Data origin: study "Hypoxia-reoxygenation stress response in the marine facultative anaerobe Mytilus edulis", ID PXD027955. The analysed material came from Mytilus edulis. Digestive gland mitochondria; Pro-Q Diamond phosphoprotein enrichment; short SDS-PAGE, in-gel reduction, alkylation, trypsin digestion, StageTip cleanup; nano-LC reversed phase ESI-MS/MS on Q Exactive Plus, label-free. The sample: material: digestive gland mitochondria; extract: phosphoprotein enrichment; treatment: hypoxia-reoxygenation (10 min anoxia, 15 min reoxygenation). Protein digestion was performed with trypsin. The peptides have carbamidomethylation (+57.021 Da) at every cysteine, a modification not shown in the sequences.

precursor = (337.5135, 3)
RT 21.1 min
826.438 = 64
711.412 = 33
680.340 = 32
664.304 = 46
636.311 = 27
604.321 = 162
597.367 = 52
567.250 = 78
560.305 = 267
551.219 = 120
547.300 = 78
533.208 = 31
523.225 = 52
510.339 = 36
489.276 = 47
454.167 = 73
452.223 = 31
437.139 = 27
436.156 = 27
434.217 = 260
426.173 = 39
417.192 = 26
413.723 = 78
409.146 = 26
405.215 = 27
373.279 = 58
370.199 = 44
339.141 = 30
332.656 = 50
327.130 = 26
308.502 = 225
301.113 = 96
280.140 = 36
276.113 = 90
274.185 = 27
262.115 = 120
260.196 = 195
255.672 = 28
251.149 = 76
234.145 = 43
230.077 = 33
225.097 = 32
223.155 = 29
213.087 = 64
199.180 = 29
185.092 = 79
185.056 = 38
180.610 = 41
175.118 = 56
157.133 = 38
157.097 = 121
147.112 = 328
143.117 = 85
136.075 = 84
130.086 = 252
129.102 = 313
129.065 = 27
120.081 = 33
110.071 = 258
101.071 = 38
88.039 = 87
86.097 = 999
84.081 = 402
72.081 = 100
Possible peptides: {"SPDNSHLLK": "very high, 99%"}
Formula: C43H71N13O15; Monoisotopic mass: 1009.5193 Da; Precursor neutral mass: 1009.519 Da
Peak assignments: immonium K-NH3 at 84.081; immonium L/I at 86.097; immonium D at 88.039; immonium H at 110.071; y1-H2O at 129.102; y1-NH3 at 130.086; y1 at 147.112; a2 at 157.097; b2 at 185.092; int(PD) at 213.087; int(HL-CO) at 223.155; int(SH) at 225.097; int(DN) at 230.077; int(HL) at 251.149; y4^2+ at 255.672; y2 at 260.196; y8^3+ at 308.502; int(PDN) at 327.130; int(NSH) at 339.141; y3 at 373.279; y7^2+ at 413.723; int(NSHL) at 452.223; int(DNSH) at 454.167; y4 at 510.339; int(PDNSH) at 551.219; y5 at 597.367; int(PDNSHL) at 664.304; y6 at 711.412; y7 at 826.438